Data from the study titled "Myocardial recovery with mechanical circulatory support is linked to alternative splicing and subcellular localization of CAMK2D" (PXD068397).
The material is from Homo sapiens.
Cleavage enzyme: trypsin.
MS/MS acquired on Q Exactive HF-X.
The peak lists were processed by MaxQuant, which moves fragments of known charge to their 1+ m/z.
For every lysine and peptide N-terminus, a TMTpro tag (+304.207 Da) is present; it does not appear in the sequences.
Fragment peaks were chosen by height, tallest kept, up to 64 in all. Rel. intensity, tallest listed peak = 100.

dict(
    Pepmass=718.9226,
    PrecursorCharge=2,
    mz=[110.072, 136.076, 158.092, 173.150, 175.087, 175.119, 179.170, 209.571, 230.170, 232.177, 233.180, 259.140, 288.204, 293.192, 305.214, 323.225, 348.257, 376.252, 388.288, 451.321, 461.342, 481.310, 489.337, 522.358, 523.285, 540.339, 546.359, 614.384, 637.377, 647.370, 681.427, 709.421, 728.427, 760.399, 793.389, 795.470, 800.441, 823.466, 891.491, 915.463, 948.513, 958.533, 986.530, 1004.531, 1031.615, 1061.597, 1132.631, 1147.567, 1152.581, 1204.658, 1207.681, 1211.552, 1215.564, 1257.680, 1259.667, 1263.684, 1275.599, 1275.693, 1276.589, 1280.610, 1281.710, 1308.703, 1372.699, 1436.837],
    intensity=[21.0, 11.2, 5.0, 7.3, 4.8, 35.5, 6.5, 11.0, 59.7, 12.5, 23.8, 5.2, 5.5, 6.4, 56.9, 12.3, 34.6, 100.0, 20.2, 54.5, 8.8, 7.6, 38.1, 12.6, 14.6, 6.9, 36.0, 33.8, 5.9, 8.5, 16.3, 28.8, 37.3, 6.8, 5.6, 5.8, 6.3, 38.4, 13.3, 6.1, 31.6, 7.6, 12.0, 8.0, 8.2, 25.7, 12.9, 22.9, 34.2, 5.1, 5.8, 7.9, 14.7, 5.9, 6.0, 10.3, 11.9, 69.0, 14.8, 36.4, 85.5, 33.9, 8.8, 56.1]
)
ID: ALGYNYK
Posterior probability: 99%
PTMs: only the fixed ones
Molecular formula: C55[13C]14H107N11[15N]4O17
Theoretical neutral mass: 1435.8320 Da
Precursor error: -1.0 ppm
Explained intensity: 47%
Bond coverage: 6 of 6
From protein: Rab GTPase-binding effector protein 1 (RABEP1, Q15276)
Protein's organism: Homo sapiens
Observed mass: 1435.831 Da
Fragment annotation:
| m/z | ion |
|---|---|
| 136.08 | Imm-Y |
| 305.21 | intact tag |
| 348.26 | a1 |
| 376.25 | b1 |
| 451.32 | y1 |
| 461.34 | a2 |
| 489.34 | b2 |
| 546.36 | b3 |
| 614.38 | y2 |
| 681.43 | a4 |
| 709.42 | b4 |
| 728.43 | y3 |
| 795.47 | a5 |
| 823.47 | b5 |
| 891.49 | y4 |
| 948.51 | y5 |
| 958.53 | a6 |
| 986.53 | b6 |
| 1061.60 | y6 |
| 1436.84 | prec |